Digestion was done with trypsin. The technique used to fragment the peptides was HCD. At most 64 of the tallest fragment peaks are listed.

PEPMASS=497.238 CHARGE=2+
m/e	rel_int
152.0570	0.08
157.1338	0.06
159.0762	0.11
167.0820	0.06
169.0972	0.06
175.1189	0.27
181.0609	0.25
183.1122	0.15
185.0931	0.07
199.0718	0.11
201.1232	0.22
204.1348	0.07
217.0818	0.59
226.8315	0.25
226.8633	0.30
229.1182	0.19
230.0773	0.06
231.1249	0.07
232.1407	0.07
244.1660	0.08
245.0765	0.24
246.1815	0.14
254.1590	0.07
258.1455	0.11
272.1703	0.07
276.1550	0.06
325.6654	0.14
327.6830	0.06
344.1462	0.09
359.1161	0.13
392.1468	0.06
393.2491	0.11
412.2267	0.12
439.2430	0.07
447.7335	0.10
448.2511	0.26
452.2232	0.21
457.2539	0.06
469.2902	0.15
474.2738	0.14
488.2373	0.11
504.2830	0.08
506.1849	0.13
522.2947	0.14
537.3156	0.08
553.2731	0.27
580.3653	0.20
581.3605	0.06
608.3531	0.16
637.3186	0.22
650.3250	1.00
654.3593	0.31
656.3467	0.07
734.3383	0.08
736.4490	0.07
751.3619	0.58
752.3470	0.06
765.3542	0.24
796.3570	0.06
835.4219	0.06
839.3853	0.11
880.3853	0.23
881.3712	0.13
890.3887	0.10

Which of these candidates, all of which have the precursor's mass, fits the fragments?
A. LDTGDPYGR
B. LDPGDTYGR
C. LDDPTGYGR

C, i.e. LDDPTGYGR.

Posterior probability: 0.99
Fragment ions: 175.1189 -> y(1); 201.1232 -> a(2); 229.1182 -> b(2); 232.1407 -> y(2); 325.6654 -> y(6)(2+); 344.1462 -> b(3); 452.2232 -> y(4); 553.2731 -> y(5); 650.3250 -> y(6); 765.3542 -> y(7); 880.3853 -> y(8)
Probable second peptide in the scan: DENDEFVK [z=2] - 245.0765 -> b(2); 246.1815 -> y(2); 393.2491 -> y(3); 522.2947 -> y(4); 637.3186 -> y(5); 751.3619 -> y(6)